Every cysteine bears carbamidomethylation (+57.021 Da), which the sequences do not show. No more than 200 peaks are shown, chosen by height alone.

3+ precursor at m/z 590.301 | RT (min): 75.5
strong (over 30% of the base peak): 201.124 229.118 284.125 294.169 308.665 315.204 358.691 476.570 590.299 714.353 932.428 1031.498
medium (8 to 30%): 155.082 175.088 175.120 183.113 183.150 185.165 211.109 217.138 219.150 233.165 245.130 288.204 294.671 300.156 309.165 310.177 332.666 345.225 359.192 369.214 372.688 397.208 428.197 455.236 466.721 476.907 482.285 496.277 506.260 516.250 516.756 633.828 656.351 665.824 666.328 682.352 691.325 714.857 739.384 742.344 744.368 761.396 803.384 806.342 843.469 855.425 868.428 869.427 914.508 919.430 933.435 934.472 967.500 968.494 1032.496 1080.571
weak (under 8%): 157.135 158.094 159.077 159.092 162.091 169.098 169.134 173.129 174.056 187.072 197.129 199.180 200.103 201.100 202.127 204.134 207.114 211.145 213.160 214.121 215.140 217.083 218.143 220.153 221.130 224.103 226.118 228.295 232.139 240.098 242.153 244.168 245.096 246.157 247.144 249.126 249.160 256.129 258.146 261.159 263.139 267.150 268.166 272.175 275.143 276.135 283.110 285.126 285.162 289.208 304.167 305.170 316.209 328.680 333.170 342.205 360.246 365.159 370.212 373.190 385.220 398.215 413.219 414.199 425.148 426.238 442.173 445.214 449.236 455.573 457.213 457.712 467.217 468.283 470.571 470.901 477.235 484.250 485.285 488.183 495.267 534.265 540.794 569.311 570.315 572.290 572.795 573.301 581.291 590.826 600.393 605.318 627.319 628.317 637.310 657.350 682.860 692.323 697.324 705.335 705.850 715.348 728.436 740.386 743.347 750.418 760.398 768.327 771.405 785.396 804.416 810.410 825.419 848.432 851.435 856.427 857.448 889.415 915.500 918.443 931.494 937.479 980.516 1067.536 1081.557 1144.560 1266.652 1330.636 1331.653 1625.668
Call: EVLPGEIVEM(ox)SSHGIR (99%)
Modifications: oxidation on M10 | Chemical formula: C75H125N21O26S | Explained intensity: 47% | Backbone bonds with an ion: 14 of 15 | Neutral mass: 1767.881 Da | Order taken from the database: E1-V2
What each peak is: 175.120 -> y1, 288.204 -> y2, 345.225 -> y3, 482.285 -> y4, 569.311 -> y5, 285.162 -> y5++, 656.351 -> y6, 328.680 -> y6++, 803.384 -> y7, 932.428 -> y8, 466.721 -> y8++, 1031.498 -> y9, 516.250 -> y9++, 572.795 -> y10++, 637.310 -> y11++, 1330.636 -> y12, 665.824 -> y12++, 714.353 -> y13++, 476.570 -> y13+++, 229.118 -> b2, 342.205 -> b3, 496.277 -> b5, 158.094 -> y1-NH3, 739.384 -> y7-CH4SO, 868.428 -> y8-CH4SO, 457.712 -> y8-H2O++, 967.500 -> y9-CH4SO, 484.250 -> y9-CH4SO++, 540.794 -> y10-CH4SO++, 605.318 -> y11-CH4SO++, 1266.652 -> y12-CH4SO, 633.828 -> y12-CH4SO++, 682.352 -> y13-CH4SO++, 211.109 -> b2-H2O, 201.124 -> a2, 468.283 -> a5, 590.299 -> parent+++, 268.166 -> LPG internal, 284.125 -> PGE internal, 300.156 -> GEI internal, 397.208 -> LPGE internal, 202.127 -> a2 isotope, 285.126 -> PGE internal isotope, 289.208 -> y2 isotope, 398.215 -> LPGE internal isotope, 476.907 -> y13+++ isotope, 516.756 -> y9++ isotope, 570.315 -> y5 isotope, 573.301 -> y10++ isotope, 657.350 -> y6 isotope, 666.328 -> y12++ isotope, 682.860 -> y13-CH4SO++ isotope, 714.857 -> y13++ isotope, 740.386 -> y7-CH4SO isotope, 869.427 -> y8-CH4SO isotope, 933.435 -> y8 isotope, 1032.496 -> y9 isotope

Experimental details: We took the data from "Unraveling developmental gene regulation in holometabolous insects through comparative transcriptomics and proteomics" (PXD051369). The sample is from Bombyx mori. The sample: material: whole animal; time: pupa, day 3 post-pupation; stage: pupa. Enzymatic digestion was performed using trypsin. Spectra from Orbitrap Exploris 480, fragmentation method HCD.